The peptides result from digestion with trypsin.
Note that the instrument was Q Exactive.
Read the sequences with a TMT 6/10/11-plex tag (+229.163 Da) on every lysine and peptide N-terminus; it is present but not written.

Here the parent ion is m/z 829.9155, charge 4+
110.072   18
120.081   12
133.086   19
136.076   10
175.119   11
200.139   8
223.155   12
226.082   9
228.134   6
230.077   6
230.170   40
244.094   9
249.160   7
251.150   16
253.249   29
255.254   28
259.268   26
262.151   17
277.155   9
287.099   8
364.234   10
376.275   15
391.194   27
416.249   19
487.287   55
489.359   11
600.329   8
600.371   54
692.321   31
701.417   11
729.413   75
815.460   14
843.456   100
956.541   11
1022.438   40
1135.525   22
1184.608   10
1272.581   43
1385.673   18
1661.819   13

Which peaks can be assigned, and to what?
175.12 = y1 +R | 262.15 = y2 +S | 391.19 = y3 +E | 692.32 = y6 +SVD | 1022.44 = y9 +SQD | 1135.53 = y10 +I | 1272.58 = y11 +H | 1385.67 = y12 +I | 1661.82 = y14 +YI | 416.25 = b1 +W | 487.29 = b2 +A | 600.37 = b3 +L | 729.41 = b4 +E | 843.46 = b5 +N | 956.54 = b6 +L | 701.42 = a4 | 815.46 = a5 | 200.14 = int(NL-CO) | 223.16 = int(IH-CO) | 226.08 = int(EN-H2O) | 228.13 = int(NL) | 230.08 = int(DN) | 244.09 = int(EN) | 249.16 = int(IY-CO) | 251.15 = int(IH) | 277.16 = int(IY) | 287.10 = int(DNG) | 364.23 = int(IIH) | 110.07 = imm H | 136.08 = imm Y | 230.17 = intact tag

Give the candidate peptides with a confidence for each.
WALENLADNGDNIYIIHISQDSVDESR
Estimated confidence: 0.99